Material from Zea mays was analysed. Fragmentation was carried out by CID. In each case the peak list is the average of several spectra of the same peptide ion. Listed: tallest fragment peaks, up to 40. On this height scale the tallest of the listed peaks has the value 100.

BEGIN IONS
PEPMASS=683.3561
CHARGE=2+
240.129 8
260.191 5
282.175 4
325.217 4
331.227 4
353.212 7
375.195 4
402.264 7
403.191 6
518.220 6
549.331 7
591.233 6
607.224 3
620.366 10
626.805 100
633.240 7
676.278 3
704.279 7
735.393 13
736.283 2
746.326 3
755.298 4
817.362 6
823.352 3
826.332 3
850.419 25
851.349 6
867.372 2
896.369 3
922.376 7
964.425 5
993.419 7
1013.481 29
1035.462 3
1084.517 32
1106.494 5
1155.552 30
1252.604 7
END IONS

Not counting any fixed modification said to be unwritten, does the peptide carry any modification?
Negative.

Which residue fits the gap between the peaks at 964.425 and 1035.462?
A gap of 71.037 fits alanine (A), residue mass 71.037.

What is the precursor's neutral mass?
The value is 1364.698 Da, the product of (m/z − 1.00728) and 2.

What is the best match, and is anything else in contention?
IPAAYDDAFAALK
Estimated confidence: high, 99%
Competing matches: none close

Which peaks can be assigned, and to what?
y12++	626.805
y10	1084.517
y11	1155.552
y9	1013.481
y8	850.419
y7	735.393
y6	620.366
int PAA	240.129
y4	402.264
y12	1252.604
int PAAYDD	633.240
y5	549.331
b4	353.212
int PAAY	403.191
int PAAYD	518.220
b8	817.362
y2	260.191
b11	1106.494
b9	964.425
a4	325.217
b3	282.175
y3	331.227
b10	1035.462
b7	746.326